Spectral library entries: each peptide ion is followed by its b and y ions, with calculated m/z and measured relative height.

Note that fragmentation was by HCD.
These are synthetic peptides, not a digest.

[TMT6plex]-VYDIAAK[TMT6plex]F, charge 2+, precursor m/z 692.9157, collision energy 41
> Peak: 329.239 / 0.330 b1
> Peak: 492.302 / 0.110 b2
> Peak: 523.344 / 0.170 y2
> Peak: 594.381 / 0.210 y3
> Peak: 607.329 / 1.000 b3
> Peak: 610.376 / 0.050 b7++
> Peak: 665.418 / 0.210 y4
> Peak: 720.413 / 0.240 b4
> Peak: 778.502 / 0.190 y5
> Peak: 791.450 / 0.300 b5
> Peak: 862.487 / 0.140 b6
> Peak: 893.529 / 0.080 y6
> Peak: 1056.593 / 0.140 y7

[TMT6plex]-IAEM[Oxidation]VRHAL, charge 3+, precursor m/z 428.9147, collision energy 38
> Peak: 132.102 / 0.556 y1
> Peak: 203.139 / 0.270 y2
> Peak: 298.187 / 0.032 y5++
> Peak: 340.198 / 0.238 y3
> Peak: 343.254 / 0.698 b1
> Peak: 414.291 / 0.937 b2
> Peak: 473.273 / 1.000 b6++
> Peak: 496.299 / 0.508 y4
> Peak: 541.803 / 0.270 b7++
> Peak: 543.334 / 0.793 b3
> Peak: 577.321 / 0.063 b8++
> Peak: 595.367 / 0.175 y5
> Peak: 690.369 / 0.095 b4
> Peak: 789.438 / 0.048 b5
> Peak: 942.483 / 0.016 y8
> Peak: 945.539 / 0.016 b6

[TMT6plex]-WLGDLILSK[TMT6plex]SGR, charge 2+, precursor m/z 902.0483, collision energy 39
> Peak: 175.119 / 0.158 y1
> Peak: 319.172 / 0.053 y3
> Peak: 416.250 / 1.000 b1
> Peak: 529.334 / 0.421 b2
> Peak: 551.861 / 0.316 y8++
> Peak: 586.355 / 0.105 b3
> Peak: 676.430 / 0.105 y4
> Peak: 694.427 / 0.053 y11++
> Peak: 701.382 / 0.895 b4
> Peak: 742.966 / 0.053 b9++
> Peak: 763.462 / 0.105 y5
> Peak: 786.482 / 0.105 b10++
> Peak: 814.466 / 0.211 b5
> Peak: 876.546 / 0.211 y6
> Peak: 927.550 / 0.158 b6
> Peak: 989.630 / 0.158 y7
> Peak: 1040.634 / 0.105 b7
> Peak: 1102.715 / 0.526 y8
> Peak: 1217.741 / 0.105 y9
> Peak: 1274.763 / 0.316 y10
> Peak: 1387.847 / 0.316 y11

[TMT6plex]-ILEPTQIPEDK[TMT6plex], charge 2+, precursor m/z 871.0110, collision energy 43
> Peak: 343.254 / 1.000 b1
> Peak: 376.276 / 0.580 y1
> Peak: 456.338 / 0.430 b2
> Peak: 491.303 / 0.120 y2
> Peak: 585.381 / 0.330 b3
> Peak: 620.345 / 0.030 y3
> Peak: 682.434 / 0.010 b4
> Peak: 717.398 / 0.330 y4
> Peak: 783.481 / 0.030 b5
> Peak: 830.482 / 0.030 y5
> Peak: 911.540 / 0.030 b6

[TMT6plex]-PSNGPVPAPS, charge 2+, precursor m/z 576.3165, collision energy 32
> Peak: 203.103 / 1.000 y2
> Peak: 274.140 / 0.030 y3
> Peak: 371.193 / 0.180 y4
> Peak: 414.255 / 0.010 b2
> Peak: 528.298 / 0.030 b3
> Peak: 585.319 / 0.090 b4
> Peak: 682.372 / 0.030 b5
> Peak: 781.441 / 0.580 b6
> Peak: 878.493 / 0.020 b7
> Peak: 949.530 / 0.270 b8

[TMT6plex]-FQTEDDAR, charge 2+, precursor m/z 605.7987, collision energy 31
> Peak: 175.119 / 0.090 y1
> Peak: 246.156 / 1.000 y2
> Peak: 361.183 / 0.110 y3
> Peak: 377.239 / 0.050 b1
> Peak: 476.210 / 0.040 y4
> Peak: 505.297 / 0.070 b2
> Peak: 735.387 / 0.040 b4
> Peak: 834.359 / 0.040 y7
> Peak: 850.414 / 0.190 b5
> Peak: 965.441 / 0.880 b6
> Peak: 1036.479 / 0.050 b7

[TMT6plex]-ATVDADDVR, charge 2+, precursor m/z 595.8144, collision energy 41
> Peak: 175.119 / 0.290 y1
> Peak: 274.187 / 1.000 y2
> Peak: 301.207 / 0.110 b1
> Peak: 389.214 / 0.100 y3
> Peak: 402.255 / 0.130 b2
> Peak: 501.323 / 0.070 b3
> Peak: 575.278 / 0.110 y5
> Peak: 616.350 / 0.240 b4
> Peak: 687.387 / 0.040 b5
> Peak: 690.305 / 0.020 y6
> Peak: 789.374 / 0.010 y7
> Peak: 802.414 / 0.100 b6
> Peak: 890.421 / 0.020 y8
> Peak: 917.441 / 0.240 b7

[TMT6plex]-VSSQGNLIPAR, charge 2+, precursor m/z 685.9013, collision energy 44
> Peak: 175.119 / 1.000 y1
> Peak: 246.156 / 0.050 y2
> Peak: 329.239 / 0.470 b1
> Peak: 343.209 / 0.710 y3
> Peak: 416.271 / 0.270 b2
> Peak: 456.293 / 0.120 y4
> Peak: 503.303 / 0.200 b3
> Peak: 569.377 / 0.060 y5
> Peak: 631.361 / 0.170 b4
> Peak: 683.420 / 0.020 y6
> Peak: 688.383 / 0.290 b5
> Peak: 740.441 / 0.070 y7
> Peak: 802.426 / 0.730 b6
> Peak: 868.500 / 0.030 y8
> Peak: 915.510 / 0.150 b7
> Peak: 955.532 / 0.050 y9
> Peak: 1028.594 / 0.030 b8
> Peak: 1042.564 / 0.140 y10

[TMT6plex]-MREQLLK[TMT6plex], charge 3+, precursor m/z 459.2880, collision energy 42
> Peak: 245.184 / 0.020 y2++
> Peak: 259.160 / 0.140 b2++
> Peak: 323.681 / 0.090 b3++
> Peak: 361.211 / 0.180 b1
> Peak: 376.276 / 1.000 y1
> Peak: 387.710 / 0.160 b4++
> Peak: 444.252 / 0.060 b5++
> Peak: 489.360 / 0.670 y2
> Peak: 500.794 / 0.050 b6++
> Peak: 602.444 / 0.130 y3
> Peak: 646.354 / 0.190 b3
> Peak: 730.502 / 0.040 y4
> Peak: 774.413 / 0.030 b4
> Peak: 887.497 / 0.040 b5